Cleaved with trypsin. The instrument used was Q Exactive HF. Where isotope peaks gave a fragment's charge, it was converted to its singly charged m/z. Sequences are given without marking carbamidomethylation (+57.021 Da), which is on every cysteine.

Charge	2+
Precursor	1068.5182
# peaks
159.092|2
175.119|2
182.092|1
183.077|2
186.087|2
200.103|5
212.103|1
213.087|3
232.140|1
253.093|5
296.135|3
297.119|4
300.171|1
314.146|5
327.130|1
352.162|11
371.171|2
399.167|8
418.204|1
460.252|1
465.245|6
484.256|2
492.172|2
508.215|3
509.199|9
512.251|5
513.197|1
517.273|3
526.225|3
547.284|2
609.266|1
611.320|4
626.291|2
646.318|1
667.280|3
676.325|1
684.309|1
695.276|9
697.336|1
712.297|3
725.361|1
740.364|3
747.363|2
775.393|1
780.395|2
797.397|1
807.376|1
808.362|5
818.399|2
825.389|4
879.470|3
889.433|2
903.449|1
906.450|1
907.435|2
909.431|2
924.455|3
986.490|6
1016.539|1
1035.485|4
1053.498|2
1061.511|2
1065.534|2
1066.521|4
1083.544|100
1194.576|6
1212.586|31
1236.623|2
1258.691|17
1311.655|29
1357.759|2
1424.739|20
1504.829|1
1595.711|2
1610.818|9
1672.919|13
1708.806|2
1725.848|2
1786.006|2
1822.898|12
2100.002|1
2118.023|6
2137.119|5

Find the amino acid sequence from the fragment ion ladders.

The precursor at m/z 1068.5182, charge 2+, has a neutral mass of 2135.022 Da.

For the y series, read from the C-terminus and start from water plus a proton (19.018):
y1 175.119: +156.101 = R
y3 418.204: +243.085 = possibly D + Q, or E + N, or G + W
y4 517.273: +99.069 = V
y5 646.318: +129.045 = E
y6 747.363: +101.045 = T
y7 818.399: +71.036 = A
y8 889.433: +71.034 = A
y9 986.490: +97.057 = P
y10 1083.544: +97.054 = P
y11 1212.586: +129.042 = E
y12 1311.655: +99.069 = V
y13 1424.739: +113.084 = L/I
y14 1610.818: +186.079 = W
y15 1725.848: +115.030 = D
y16 1822.898: +97.050 = P
Subtract the last y ion from the whole peptide (MH+): 313.13 = a gap, left open

The b-ion series, read from the N-terminus, with a start of 1.007 (one proton):
b2 200.103: +199.096 = possibly A + Q
b3 314.146: +114.043 = N
b5 526.225: +212.079 = possibly D + P
b7 825.389: +299.164 = possibly L/I + W
b8 924.455: +99.066 = V
b9 1053.498: +129.043 = E

From these steps alone: [199.096]NPDWLVEPPAATEV[243.085]R. Leu and Ile weigh the same, so both are written L.

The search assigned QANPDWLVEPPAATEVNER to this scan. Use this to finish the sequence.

Gap 199.096 -> QA (199.096)
Gap 243.085 -> NE (243.086)
Its calculated mass is 2135.028 Da, and the precursor gives 2135.022.

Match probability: 99%
Fragment annotation: W immonium = 159.092 | y1 = 175.119 | b2-18 = 182.092 | b2-17 = 183.077 | internal AN = 186.087 | b2 = 200.103 | internal NP = 212.103 | internal PD = 213.087 | b3-18 = 296.135 | b3-17 = 297.119 | internal WL = 300.171 | b3 = 314.146 | internal NPD = 327.130 | internal PDW = 399.167 | y3 = 418.204 | b5-18 = 508.215 | b5-17 = 509.199 | internal PDWL = 512.251 | y4 = 517.273 | b5 = 526.225 | internal PDWLV = 611.320 | y5 = 646.318 | b6-17 = 695.276 | internal PDWLVE = 740.364 | y6 = 747.363 | y14-17^2 = 797.397 | b7-18 = 807.376 | b7-17 = 808.362 | y7 = 818.399 | b7 = 825.389 | y8 = 889.433 | b8-18 = 906.450 | b8-17 = 907.435 | b8 = 924.455 | y9 = 986.490 | b9-18 = 1035.485 | b9 = 1053.498 | y10-18 = 1065.534 | y10-17 = 1066.521 | y10 = 1083.544 | y11-18 = 1194.576 | y11 = 1212.586 | y12 = 1311.655 | y13 = 1424.739 | y14 = 1610.818 | y15-17 = 1708.806 | y15 = 1725.848 | y16 = 1822.898